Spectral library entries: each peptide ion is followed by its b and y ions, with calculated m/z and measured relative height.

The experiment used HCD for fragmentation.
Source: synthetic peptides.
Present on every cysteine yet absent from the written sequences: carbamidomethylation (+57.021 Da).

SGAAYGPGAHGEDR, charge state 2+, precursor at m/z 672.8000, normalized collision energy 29
145.0608	6	b2
175.1190	9	y1
216.0979	39	b3
287.1350	40	b4
290.1459	11	y2
419.1885	2	y3
419.6937	21	y8^2
448.2045	38	y9^2
450.1983	12	b5
476.2100	18	y4
507.2198	7	b6
529.7361	39	y10^2
565.2547	25	y11^2
600.7733	11	y12^2
613.2689	23	y5
629.2840	4	y13^2
661.2940	1	b8
684.3060	6	y6
732.3311	4	b9
741.3275	8	y7
838.3802	65	y8
869.3900	6	b10
895.4017	100	y9
926.4115	1	b11
1055.4541	4	b12
1058.4650	39	y10
1129.5021	5	y11
1170.4811	4	b13

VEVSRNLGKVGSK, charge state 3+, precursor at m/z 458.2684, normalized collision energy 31
147.1128	13	y1
229.1183	24	b2
234.1448	3	y2
291.1663	10	y3
390.2347	7	y4
479.7932	2	y9^2
492.2853	2	b9^2
523.3093	23	y10^2
570.3302	2	b11^2
571.3198	2	b5
572.8435	100	y11^2
575.3511	5	y6
637.3647	76	y12^2
685.3628	2	b6
983.5632	2	b9

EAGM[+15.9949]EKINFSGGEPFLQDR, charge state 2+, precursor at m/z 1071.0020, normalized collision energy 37
175.1190	77	y1
258.1085	16	b3
290.1459	12	y2
405.1439	12	b4
418.2045	15	y3
531.2885	12	y4
562.2581	5	b10^2
678.3569	4	y5
775.4097	94	y6
804.4125	5	y14^2
889.4084	4	b8
904.4523	8	y7
961.4738	10	y8
1018.4952	35	y9
1105.5272	63	y10
1252.5957	40	y11
1366.6385	100	y12
1479.7227	40	y13
1607.8176	6	y14

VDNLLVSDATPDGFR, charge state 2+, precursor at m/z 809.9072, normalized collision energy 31
175.1190	5	y1
215.1026	8	b2
329.1456	55	b3
379.2088	35	y3
442.2296	35	b4
494.2358	1	y4
555.3137	24	b5
591.2885	30	y5
654.3821	5	b6
692.3362	14	y6
763.3734	28	y7
878.4003	20	y8
965.4323	100	y9
1064.5007	78	y10
1177.5848	38	y11
1290.6688	4	y12

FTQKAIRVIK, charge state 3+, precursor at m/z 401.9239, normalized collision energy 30
147.1128	35	y1
249.1234	18	b2
260.1969	7	y2
314.7289	2	y5^2
350.2474	9	y6^2
359.2653	2	y3
414.2949	40	y7^2
423.2532	20	b7^2
472.7874	9	b8^2
478.3242	24	y8^2
528.8480	100	y9^2
628.4504	18	y5
699.4875	58	y6
827.5825	35	y7

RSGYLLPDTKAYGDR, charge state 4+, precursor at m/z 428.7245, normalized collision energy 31
175.1190	16	y1
301.1619	5	b3
341.5016	23	y9^3
347.1674	12	y3
355.1850	6	y6^2
405.7089	23	y7^2
463.2223	19	y8^2
464.2252	51	b4
510.2307	22	y4
511.7487	83	y9^2
513.2597	5	b14^3
568.2908	4	y10^2
577.3093	100	b5
581.2678	49	y5
690.3933	9	b6
709.3628	10	y6
810.4105	16	y7
925.4374	10	y8

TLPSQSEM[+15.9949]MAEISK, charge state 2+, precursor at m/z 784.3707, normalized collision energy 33
147.1128	12	y1
215.1390	17	b2
234.1448	42	y2
347.2289	18	y3
476.2715	13	y4
547.3086	14	y5
585.2625	6	y10^2
628.7785	3	y11^2
677.3049	100	y12^2
678.3491	13	y6
733.8469	2	y13^2
825.3845	12	y7
954.4271	10	y8
1041.4591	32	y9
1092.4700	2	b10
1169.5177	9	y10
1221.5126	1	b11
1256.5497	19	y11
1353.6025	18	y12

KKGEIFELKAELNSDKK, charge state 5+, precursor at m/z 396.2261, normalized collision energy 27
129.1022	100	b2^2
138.1075	11	y2^2
147.1128	19	y1
195.6210	2	y3^2
239.1370	13	y4^2
257.1972	7	b2
275.2078	35	y2
278.6763	4	b5^2
296.1585	5	y5^2
302.1627	2	y8^3
344.8610	2	y9^3
352.2105	4	b6^2
352.7005	9	y6^2
382.5557	32	y10^3
390.2347	18	y3
416.7318	8	b7^2
417.2218	8	y7^2
425.2432	9	b11^3
425.5699	14	y11^3
443.2613	10	b4
452.7404	33	y8^2
473.2738	6	b8^2
474.5927	39	y12^3
477.2667	46	y4
516.7878	21	y9^2
537.3213	5	b9^2
556.3453	9	b5
572.8398	3	b10^2
573.3299	28	y10^2
591.3097	22	y5
637.3611	17	b11^2
637.8512	22	y11^2
693.9032	6	b12^2
703.4138	5	b6
704.3937	14	y6
711.3854	5	y12^2
832.4564	6	b7
833.4363	6	y7
904.4734	8	y8
945.5404	3	b8

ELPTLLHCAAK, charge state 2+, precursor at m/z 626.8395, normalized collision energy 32
147.1128	6	y1
218.1499	4	y2
243.1339	8	b2
289.1870	2	y3
406.7260	2	y7^2
449.2177	10	y4
457.2498	7	y8^2
505.7762	100	y9^2
586.2766	22	y5
699.3607	21	y6
812.4447	19	y7
913.4924	15	y8
1010.5452	32	y9

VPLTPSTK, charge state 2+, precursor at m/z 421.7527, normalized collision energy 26
197.1284	5	b2
372.2185	100	y7^2
432.2453	7	y4
533.2930	9	y5
646.3770	14	y6
743.4298	13	y7

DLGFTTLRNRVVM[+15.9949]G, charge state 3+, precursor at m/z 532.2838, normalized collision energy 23
229.1183	14	b2
286.1397	3	b3
531.2979	1	y9^2
581.8217	10	y10^2
655.3559	9	y11^2
683.8666	100	y12^2